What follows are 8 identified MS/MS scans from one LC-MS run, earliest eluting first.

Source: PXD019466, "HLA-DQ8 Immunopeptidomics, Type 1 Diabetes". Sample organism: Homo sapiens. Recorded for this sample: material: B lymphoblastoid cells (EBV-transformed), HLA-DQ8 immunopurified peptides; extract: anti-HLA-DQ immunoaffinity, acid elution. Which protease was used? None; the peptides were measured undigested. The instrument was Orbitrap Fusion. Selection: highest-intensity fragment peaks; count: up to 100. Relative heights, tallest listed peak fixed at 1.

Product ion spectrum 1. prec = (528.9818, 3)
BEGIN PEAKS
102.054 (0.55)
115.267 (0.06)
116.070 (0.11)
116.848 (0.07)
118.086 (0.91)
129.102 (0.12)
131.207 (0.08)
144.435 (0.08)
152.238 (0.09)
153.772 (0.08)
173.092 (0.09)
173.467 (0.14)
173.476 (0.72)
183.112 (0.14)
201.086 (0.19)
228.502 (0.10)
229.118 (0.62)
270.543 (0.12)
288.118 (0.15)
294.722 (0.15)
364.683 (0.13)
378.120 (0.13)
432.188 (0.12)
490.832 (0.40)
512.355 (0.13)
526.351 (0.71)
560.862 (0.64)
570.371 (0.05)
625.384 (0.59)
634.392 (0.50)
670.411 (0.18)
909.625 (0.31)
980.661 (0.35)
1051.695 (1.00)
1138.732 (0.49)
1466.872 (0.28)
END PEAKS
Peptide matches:
1) VRKIVSLLAASEAEV, fairly high, 90%
Share of listed intensity explained: 71%; Backbone bonds with an ion: 6 of 14; Protein: Legumain (LGMN, Q99538); Location: 349-363; Organism: Homo sapiens; Measured neutral mass: 1583.924 Da
Peak identities: y1 (118.09); b8 (909.63); b9 (980.66); b9^2 (490.83); b10 (1051.70); b10^2 (526.35); b11 (1138.73); b12^2 (634.39); y2-H2O (229.12); b11-H2O^2 (560.86); b12-H2O^2 (625.38); int EA-CO (173.09); int EA (201.09); int ASE (288.12); imm(E) (102.05)

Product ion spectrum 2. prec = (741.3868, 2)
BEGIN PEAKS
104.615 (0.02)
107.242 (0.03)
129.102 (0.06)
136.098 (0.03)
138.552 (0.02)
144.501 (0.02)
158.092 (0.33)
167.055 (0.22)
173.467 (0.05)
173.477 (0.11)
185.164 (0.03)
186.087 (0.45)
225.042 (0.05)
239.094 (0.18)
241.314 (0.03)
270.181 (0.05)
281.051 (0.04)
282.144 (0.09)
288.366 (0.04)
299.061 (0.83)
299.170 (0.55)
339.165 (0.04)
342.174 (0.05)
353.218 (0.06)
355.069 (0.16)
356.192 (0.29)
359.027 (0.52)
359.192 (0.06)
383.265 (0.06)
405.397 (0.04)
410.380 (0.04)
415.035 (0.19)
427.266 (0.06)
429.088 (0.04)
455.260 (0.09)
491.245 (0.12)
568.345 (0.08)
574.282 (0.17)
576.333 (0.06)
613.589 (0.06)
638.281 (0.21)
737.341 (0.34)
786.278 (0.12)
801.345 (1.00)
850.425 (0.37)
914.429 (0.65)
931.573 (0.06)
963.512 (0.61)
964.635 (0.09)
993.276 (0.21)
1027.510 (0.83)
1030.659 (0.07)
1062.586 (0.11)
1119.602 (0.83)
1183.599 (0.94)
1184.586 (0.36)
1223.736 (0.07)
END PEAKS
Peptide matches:
1) NAIGVLIYM[Oxidation]DQTK, high, 99%
Share of listed intensity explained: 68%; Backbone bonds with an ion: 8 of 12; Protein: Transferrin receptor protein 1 (TFRC, P02786); Location: 275-287; Organism: Homo sapiens; Measured neutral mass: 1480.759 Da
Peak identities: y4 (491.25); y5 (638.28); y6 (801.35); y7 (914.43); y8 (1027.51); y10 (1183.60); b2 (186.09); b3 (299.17); b4 (356.19); b5 (455.26); b6 (568.35); y1-H2O (129.10); y3-NH3 (359.19); y5-CH4SO (574.28); y6-CH4SO (737.34); y7-CH4SO (850.43); y8-CH4SO (963.51); y9-CH4SO (1062.59); y10-CH4SO (1119.60); b3-NH3 (282.14); b4-NH3 (339.17); a2 (158.09); a5 (427.27); int IGV (270.18); int IGVL (383.27)

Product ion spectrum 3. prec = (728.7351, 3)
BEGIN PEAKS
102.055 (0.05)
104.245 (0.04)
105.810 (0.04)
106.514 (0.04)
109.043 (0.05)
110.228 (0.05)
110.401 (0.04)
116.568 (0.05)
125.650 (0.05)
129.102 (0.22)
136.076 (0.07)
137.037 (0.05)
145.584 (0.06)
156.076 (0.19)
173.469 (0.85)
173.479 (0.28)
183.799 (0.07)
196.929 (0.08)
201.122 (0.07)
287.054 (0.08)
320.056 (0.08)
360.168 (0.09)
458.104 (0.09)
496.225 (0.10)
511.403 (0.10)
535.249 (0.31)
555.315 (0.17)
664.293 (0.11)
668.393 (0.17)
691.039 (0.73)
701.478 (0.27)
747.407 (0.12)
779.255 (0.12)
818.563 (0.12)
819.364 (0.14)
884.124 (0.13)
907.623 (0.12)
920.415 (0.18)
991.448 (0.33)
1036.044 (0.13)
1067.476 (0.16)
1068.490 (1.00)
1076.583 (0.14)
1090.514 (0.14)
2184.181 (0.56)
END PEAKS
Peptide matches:
1) IPTDKLLVITVATKESDGFH, fairly high, 90%
Share of listed intensity explained: 37%; Backbone bonds with an ion: 9 of 19; Protein: Procollagen-lysine,2-oxoglutarate 5-dioxygenase 2 (PLOD2, O00469); Location: 34-53; Organism: Homo sapiens; Measured neutral mass: 2183.183 Da
Peak identities: y1 (156.08); y3 (360.17); y7 (819.36); y8 (920.42); y9 (991.45); y9^2 (496.23); y10 (1090.51); y19^2 (1036.04); y19^3 (691.04); b5 (555.32); b6 (668.39); precursor (2184.18); imm(E) (102.06)

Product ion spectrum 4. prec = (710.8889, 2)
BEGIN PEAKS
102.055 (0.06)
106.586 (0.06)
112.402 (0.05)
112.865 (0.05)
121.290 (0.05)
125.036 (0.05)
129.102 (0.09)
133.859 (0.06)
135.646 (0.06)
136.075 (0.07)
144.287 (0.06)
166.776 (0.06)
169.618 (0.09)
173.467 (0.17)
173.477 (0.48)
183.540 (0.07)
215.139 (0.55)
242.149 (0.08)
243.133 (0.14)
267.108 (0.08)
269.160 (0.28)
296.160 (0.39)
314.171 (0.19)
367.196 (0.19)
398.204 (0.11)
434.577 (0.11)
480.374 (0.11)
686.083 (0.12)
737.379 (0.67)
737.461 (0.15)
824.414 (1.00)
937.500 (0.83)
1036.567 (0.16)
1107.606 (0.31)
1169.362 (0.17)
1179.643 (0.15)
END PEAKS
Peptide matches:
1) EIAAVISPELEHL, high, 99%
Share of listed intensity explained: 69%; Backbone bonds with an ion: 8 of 12; Protein: E3 ubiquitin-protein ligase RNF213 (RNF213, Q63HN8); Location: 4680-4692; Organism: Homo sapiens; Measured neutral mass: 1419.763 Da
Peak identities: y2 (269.16); y3 (398.20); y6 (737.38); y7 (824.41); y8 (937.50); y9 (1036.57); y10 (1107.61); b2 (243.13); b3 (314.17); b3-H2O (296.16); b4-H2O (367.20); a1 (102.06); a2 (215.14); int AAV (242.15); int EH (267.11)

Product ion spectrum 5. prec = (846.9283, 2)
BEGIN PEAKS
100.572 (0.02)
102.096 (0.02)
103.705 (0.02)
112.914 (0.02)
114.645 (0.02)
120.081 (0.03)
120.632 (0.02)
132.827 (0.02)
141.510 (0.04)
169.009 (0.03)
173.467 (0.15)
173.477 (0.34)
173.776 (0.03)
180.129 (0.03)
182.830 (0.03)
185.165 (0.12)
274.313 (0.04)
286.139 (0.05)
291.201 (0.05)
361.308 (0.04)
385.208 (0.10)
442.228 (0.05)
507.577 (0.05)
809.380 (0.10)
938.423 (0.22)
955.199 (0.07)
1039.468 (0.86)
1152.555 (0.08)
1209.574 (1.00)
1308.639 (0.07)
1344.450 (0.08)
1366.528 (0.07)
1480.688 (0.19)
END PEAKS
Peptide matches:
1) VLGDVGITEVFSDRAD, fairly high, 90%
Share of listed intensity explained: 69%; Backbone bonds with an ion: 7 of 15; Protein: Alpha-1-antiproteinase (SERPINA1, P34955); Location: 324-339; Organism: Bos taurus; Measured neutral mass: 1691.842 Da
Peak identities: y7 (809.38); y8 (938.42); y9 (1039.47); y10 (1152.56); y11 (1209.57); y12 (1308.64); y14 (1480.69); b4 (385.21); a2 (185.17); int LGD (286.14); imm(F) (120.08)

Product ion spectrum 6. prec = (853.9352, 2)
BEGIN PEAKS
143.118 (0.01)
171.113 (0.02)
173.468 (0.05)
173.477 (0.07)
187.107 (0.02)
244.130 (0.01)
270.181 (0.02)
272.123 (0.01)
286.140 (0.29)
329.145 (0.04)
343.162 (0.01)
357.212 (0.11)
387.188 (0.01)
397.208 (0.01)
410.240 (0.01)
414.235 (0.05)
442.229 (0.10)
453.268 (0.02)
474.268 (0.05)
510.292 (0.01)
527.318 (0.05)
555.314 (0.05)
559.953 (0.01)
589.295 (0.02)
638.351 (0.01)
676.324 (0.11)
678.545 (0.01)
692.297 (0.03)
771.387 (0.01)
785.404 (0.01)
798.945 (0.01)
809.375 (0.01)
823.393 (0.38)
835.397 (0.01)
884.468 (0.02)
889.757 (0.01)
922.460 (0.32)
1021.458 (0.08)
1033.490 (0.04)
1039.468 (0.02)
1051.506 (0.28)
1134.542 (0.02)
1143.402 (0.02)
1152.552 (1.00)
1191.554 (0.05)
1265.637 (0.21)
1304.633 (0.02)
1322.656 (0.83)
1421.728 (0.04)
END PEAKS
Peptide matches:
1) LGDVGITEVFSDRADL, high, 99%
Share of listed intensity explained: 86%; Backbone bonds with an ion: 11 of 15; Protein: Alpha-1-antiproteinase (SERPINA1, P34955); Location: 325-340; Organism: Bos taurus; Measured neutral mass: 1705.856 Da
Peak identities: y4 (474.27); y5 (589.30); y6 (676.32); y7 (823.39); y8 (922.46); y9 (1051.51); y10 (1152.55); y11 (1265.64); y12 (1322.66); y13 (1421.73); b2 (171.11); b3 (286.14); b5 (442.23); b6 (555.31); b8 (785.40); b9 (884.47); y9-H2O (1033.49); y10-H2O (1134.54); b7-H2O (638.35); a2 (143.12); a5 (414.24); a6 (527.32); int VGI (270.18); int GDV (272.12); int GDVG (329.15)

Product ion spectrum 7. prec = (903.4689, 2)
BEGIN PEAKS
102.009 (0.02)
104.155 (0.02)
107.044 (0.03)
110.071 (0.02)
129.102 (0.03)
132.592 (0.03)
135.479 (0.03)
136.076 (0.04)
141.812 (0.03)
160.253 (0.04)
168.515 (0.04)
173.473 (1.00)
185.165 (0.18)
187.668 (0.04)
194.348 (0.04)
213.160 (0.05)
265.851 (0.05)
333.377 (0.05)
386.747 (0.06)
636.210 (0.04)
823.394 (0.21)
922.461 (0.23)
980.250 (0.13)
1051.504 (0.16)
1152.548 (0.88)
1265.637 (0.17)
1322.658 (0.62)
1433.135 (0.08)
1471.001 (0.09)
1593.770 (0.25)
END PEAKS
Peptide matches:
1) VLGDVGITEVFSDRADL, fairly high, 90%
Share of listed intensity explained: 59%; Backbone bonds with an ion: 7 of 16; Protein: Alpha-1-antiproteinase (SERPINA1, P34955); Location: 324-340; Organism: Bos taurus; Measured neutral mass: 1804.923 Da
Peak identities: y7 (823.39); y8 (922.46); y9 (1051.50); y10 (1152.55); y11 (1265.64); y12 (1322.66); y15 (1593.77); b2 (213.16); a2 (185.17)

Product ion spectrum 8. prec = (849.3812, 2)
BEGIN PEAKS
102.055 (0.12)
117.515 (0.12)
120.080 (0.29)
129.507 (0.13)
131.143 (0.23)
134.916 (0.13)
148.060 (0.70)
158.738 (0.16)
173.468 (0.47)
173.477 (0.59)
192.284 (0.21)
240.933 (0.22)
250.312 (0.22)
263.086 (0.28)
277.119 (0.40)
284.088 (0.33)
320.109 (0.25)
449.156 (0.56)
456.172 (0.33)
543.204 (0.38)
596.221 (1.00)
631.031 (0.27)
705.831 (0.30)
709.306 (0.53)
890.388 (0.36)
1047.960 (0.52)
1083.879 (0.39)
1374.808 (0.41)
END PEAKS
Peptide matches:
1) FSPDENSLVLFEGDE, high, 99%
Share of listed intensity explained: 52%; Backbone bonds with an ion: 7 of 14; Protein: Semaphorin-7A (SEMA7A, O75326); Location: 172-186; Organism: Homo sapiens; Measured neutral mass: 1696.748 Da
Peak identities: y1 (148.06); y2 (263.09); y3 (320.11); y4 (449.16); y5 (596.22); y6 (709.31); b8 (890.39); int FE (277.12); int PDEN (456.17); int PDENS (543.20); imm(E) (102.06); imm(F) (120.08)